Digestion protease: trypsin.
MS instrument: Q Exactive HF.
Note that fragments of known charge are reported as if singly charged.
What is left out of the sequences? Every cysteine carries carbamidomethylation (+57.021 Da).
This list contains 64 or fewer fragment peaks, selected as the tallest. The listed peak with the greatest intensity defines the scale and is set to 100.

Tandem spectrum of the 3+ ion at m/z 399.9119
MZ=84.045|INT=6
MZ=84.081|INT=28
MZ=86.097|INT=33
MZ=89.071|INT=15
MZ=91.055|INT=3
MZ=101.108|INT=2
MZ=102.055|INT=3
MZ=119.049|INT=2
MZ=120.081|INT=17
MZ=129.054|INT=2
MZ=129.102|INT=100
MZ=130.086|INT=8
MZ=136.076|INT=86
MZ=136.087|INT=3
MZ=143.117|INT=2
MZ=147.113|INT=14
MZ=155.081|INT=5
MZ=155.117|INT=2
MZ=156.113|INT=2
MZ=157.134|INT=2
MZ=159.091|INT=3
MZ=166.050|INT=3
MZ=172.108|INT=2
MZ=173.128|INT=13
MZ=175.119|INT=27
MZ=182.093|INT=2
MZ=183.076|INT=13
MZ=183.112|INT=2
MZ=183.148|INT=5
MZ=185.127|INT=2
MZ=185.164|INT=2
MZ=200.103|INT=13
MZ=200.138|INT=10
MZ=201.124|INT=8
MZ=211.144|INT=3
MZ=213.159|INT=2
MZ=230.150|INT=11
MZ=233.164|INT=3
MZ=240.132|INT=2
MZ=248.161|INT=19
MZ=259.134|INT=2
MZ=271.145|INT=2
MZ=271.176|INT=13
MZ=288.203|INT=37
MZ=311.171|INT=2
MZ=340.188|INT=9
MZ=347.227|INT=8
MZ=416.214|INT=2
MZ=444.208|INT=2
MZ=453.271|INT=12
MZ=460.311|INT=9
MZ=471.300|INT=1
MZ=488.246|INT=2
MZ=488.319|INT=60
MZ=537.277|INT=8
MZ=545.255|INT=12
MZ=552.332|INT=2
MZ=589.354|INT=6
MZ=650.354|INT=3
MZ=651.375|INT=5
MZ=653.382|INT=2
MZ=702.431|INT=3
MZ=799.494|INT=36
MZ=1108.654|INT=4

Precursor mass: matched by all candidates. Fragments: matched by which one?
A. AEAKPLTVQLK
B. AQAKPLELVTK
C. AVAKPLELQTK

Option B. The number of matched b and y ions is 1 for A, 9 for B and 2 for C.

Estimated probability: 99%
Annotation: imm E-H2O = 84.045, imm K-NH3 = 84.081, imm L/I = 86.097, imm K = 101.108, imm E = 102.055, y1-H2O = 129.102, y1-NH3 = 130.086, y1 = 147.113, a2 = 172.108, b2-H2O = 182.093, b2-NH3 = 183.076, b2 = 200.103, y2-H2O = 230.150, b5-NH3²⁺ = 240.132, y2 = 248.161, b3 = 271.145, internal-PLE = 340.188, y3 = 347.227, internal-PLEL = 453.271, y4 = 460.311, y5 = 589.354, internal-PLELVT = 653.382, y6 = 702.431, y7 = 799.494, y10-H2O = 1108.654